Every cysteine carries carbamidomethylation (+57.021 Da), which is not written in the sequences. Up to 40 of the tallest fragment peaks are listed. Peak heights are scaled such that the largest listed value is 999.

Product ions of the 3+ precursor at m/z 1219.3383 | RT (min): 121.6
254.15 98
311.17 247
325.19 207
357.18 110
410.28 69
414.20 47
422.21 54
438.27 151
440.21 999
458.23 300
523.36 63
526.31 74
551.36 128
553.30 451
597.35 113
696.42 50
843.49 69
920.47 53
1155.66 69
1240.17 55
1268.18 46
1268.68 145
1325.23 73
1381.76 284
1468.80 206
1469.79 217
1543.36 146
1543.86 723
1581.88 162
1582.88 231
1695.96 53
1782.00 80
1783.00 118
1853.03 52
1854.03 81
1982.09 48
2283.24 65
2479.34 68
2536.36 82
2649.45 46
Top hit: [Acetyl]-SVQTIPGVAILGPVTAEQASILSPEAQLFVATLHR, 90%
Modifications: acetylation on the N-terminus
Elemental formula: C165H271N43O50
Intensity explained: 70%
Cleavages seen: 14 of 34
Protein match: Malate synthase (MS1, Q6X898)
Position in protein: 2-36
Taxon: Chlamydomonas reinhardtii
Neutral mass: 3654.993 Da
Residues whose order the peaks leave open: S1-Q3, P6-L11, G12-Q18, S20-I21, P24-E25, A26-L28, T32-R35
Labelled peaks:
  440.21 b4-H2O
  553.30 b5-H2O
  458.23 b4
  1381.76 y12
  1582.88 y14 isotope
  1469.79 y13 isotope
  325.19 int(PGVA)
  1468.80 y13
  1581.88 y14
  438.27 int(PGVAI)
  1543.36 y30++
  551.36 int(PGVAIL)
  1783.00 y16 isotope
  597.35 y5
  357.18 b3
  254.15 int(PGV)
  1854.03 y17 isotope
  1782.00 y16
  526.31 y4
  1155.66 y10
  843.49 y7
  1853.03 y17
  696.42 y6
  1268.18 y24++

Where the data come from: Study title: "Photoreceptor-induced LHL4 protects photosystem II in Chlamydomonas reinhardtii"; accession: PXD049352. Organism: Chlamydomonas reinhardtii. Mildly lysed cells crosslinked with DMTMM, thylakoids purified and separated by BN-PAGE; LHL4 bands excised, re-crosslinked, in-gel digested; 180 min LC gradient, Orbitrap Exploris 480, stepped HCD, charge 3-8. Protease for the digest: trypsin. MS used: Orbitrap Exploris 480.